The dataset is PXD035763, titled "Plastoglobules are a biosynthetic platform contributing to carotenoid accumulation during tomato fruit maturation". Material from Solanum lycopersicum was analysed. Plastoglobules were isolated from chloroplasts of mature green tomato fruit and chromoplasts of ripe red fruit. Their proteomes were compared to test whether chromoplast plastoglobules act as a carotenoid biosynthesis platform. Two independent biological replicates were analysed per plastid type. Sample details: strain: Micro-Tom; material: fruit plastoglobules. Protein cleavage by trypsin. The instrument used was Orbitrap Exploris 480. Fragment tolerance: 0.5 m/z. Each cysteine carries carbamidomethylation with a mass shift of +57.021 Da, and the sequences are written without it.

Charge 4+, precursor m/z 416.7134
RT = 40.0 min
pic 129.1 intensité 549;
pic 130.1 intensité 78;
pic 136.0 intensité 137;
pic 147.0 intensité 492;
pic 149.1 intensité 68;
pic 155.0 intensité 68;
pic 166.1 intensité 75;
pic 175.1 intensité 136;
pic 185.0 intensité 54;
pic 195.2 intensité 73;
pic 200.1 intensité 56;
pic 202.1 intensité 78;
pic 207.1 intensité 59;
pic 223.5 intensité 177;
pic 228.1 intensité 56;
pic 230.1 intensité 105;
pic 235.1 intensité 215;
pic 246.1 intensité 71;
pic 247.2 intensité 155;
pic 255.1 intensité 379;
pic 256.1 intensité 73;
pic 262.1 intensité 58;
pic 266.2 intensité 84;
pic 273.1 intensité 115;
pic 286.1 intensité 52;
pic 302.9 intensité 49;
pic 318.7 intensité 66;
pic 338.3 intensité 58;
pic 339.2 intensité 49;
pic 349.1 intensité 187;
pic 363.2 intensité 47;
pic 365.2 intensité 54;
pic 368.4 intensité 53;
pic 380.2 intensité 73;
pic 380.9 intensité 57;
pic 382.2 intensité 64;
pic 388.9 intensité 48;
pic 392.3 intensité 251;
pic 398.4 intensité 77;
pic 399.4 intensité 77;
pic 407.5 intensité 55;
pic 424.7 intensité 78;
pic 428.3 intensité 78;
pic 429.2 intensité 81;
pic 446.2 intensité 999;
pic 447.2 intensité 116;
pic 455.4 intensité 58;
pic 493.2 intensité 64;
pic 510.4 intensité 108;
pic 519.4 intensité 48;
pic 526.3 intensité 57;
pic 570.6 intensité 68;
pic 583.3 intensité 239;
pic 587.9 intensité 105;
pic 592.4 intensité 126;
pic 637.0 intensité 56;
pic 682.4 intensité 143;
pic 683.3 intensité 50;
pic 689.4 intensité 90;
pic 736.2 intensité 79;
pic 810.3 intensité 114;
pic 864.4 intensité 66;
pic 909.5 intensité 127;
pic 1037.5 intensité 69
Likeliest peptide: TQYPHQVQVHPSSR
Conf.: very high, 99%
Formula: C72H110N24O22; Precursor error: +1.1 ppm; Share of listed intensity explained: 44%; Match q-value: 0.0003; Protein match: Oleosin (LOC101259407, A0A3Q7J4T9); Residues: 7-20; Species: Solanum lycopersicum; Neutral mass: 1662.824 Da; Residues the ladder does not order: T1-Q2, Y3-P4
Fragment matches: [(175.1, "y1"), (262.1, "y2"), (349.1, "y3"), (446.2, "y4"), (223.5, "y4++"), (583.3, "y5"), (682.4, "y6"), (810.3, "y7"), (909.5, "y8"), (455.4, "y8++"), (1037.5, "y9"), (519.4, "y9++"), (587.9, "y10++"), (392.3, "y10+++"), (230.1, "b2"), (429.2, "y4-NH3"), (510.4, "y9-H2O++"), (202.1, "a2"), (365.2, "a3"), (136.0, "imm. Y"), (447.2, "y4 M+1"), (683.3, "y6 M+1")]